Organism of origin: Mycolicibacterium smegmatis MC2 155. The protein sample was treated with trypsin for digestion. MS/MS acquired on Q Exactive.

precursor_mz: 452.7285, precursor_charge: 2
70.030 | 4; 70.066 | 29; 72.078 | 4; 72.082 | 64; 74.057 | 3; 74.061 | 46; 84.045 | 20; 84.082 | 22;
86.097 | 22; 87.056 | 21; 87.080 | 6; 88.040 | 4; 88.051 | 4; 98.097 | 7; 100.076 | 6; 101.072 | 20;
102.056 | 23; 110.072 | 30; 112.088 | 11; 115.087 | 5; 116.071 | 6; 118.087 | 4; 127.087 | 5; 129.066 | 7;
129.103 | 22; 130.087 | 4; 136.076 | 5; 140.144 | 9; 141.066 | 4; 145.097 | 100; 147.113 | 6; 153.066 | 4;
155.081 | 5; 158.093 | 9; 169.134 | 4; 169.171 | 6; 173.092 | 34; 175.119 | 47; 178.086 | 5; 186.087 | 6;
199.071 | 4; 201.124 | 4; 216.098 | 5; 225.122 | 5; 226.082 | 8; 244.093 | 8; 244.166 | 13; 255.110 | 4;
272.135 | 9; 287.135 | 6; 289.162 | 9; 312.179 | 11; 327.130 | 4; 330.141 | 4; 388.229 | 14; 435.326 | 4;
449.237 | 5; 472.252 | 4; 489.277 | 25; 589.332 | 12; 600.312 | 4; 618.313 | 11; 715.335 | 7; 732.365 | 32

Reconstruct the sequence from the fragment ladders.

Precursor: m/z 452.7285; charge: 2+; neutral mass: 903.442 Da.

y ions, from the C-terminus, starting at water plus a proton (19.018):
y1 175.119: +156.101 = R
y2 289.162: +114.043 = N
y3 388.229: +99.067 = V
y4 489.277: +101.048 = T
y5 618.313: +129.036 = E
y6 732.365: +114.052 = N
Last y -> MH+ (whole peptide): 172.08 = tentatively A + T, order unknown

b ions read from the N-terminal end; the starting point is a proton (1.007):
b2 173.092: +172.085 = tentatively A + T, order unknown
b3 287.135: +114.043 = N

Sequence with mass gaps: <172.085>NETVNR.

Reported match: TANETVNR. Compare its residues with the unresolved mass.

172.085: TA, 172.085 by calculation
Peptide mass: 903.441 Da (calculated).

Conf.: 99%
Peak identities: y1+ at 175.119, y2+ at 289.162, y3+ at 388.229, y4+ at 489.277, y5+ at 618.313, y6+ at 732.365, b2+ at 173.092, b3+ at 287.135, y1-NH3+ at 158.093, y2-NH3+ at 272.135, y4-NH3+ at 472.252, y5-H2O+ at 600.312, y6-NH3+ at 715.335, b2-H2O+ at 155.081, a1+ at 74.061, a2+ at 145.097, AN internal at 186.087, TV internal at 201.124, NE-CO internal at 216.098, NE-H2O internal at 226.082, NE internal at 244.093, immonium V at 72.082, immonium E-H2O at 84.045, immonium N at 87.056, immonium E at 102.056, immonium R-NH3 at 112.088